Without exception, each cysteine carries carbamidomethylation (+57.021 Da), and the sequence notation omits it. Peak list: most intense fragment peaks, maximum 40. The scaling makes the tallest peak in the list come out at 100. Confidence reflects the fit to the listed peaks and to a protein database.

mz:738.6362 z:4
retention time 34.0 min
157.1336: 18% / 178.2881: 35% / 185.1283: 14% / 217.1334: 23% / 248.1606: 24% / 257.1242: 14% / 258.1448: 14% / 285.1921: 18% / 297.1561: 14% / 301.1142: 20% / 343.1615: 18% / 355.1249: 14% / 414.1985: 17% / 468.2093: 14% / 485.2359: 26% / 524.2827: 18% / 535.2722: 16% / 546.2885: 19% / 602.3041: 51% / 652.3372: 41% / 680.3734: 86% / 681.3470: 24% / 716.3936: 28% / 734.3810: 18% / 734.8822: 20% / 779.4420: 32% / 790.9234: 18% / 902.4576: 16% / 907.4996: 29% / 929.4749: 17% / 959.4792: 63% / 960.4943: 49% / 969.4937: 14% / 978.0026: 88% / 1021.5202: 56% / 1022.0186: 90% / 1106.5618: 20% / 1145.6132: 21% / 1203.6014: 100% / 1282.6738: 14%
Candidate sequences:
#1 LDNAALAAGISPNYINAHGKPQSISAETK, probability 99%
Molecular formula: C128H207N37O43 | Precursor mass error: +0.3 ppm | Explained intensity: 56% | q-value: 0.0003 | Protein's organism: Escherichia coli | Residues the ladder does not order: L1-N3, L6-A8, G9-I10, N13-Y14, N16-A17, G19-K20, P21-I24, S25-E27, T28-K29
Peak assignments:
int AL-28 157.1336
int AL 185.1283
y2 248.1606
int NAA 257.1242
int GIS 258.1448
int DNA 301.1142
b3 343.1615
b4 414.1985
b5-17 468.2093
b5 485.2359
y5 535.2722
y18(3+) 652.3372
y19(3+) 681.3470
y14(2+) 734.3810
y14(2+)+i 734.8822
y15(2+) 790.9234
y17(2+) 929.4749
y9 960.4943
y18-17(2+) 969.4937
y18(2+) 978.0026
y19(2+) 1021.5202
y19(2+)+i 1022.0186
y21(2+) 1106.5618
y11 1145.6132
y12 1282.6738

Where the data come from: In terms of species, the sample is from Escherichia coli. Conditions of this sample: run type: fraction series; strain: K12; material: affinity pull-down eluate from cell lysate; genotype: SPA-tagged yacL; treatment: anti-FLAG pull-down, bait YacL; extract: sulfo-SDA crosslinked tryptic peptides, peptide size exclusion fraction; fraction: SEC fraction 08. Protein cleavage by trypsin. For these measurements the instrument was Orbitrap Fusion Lumos.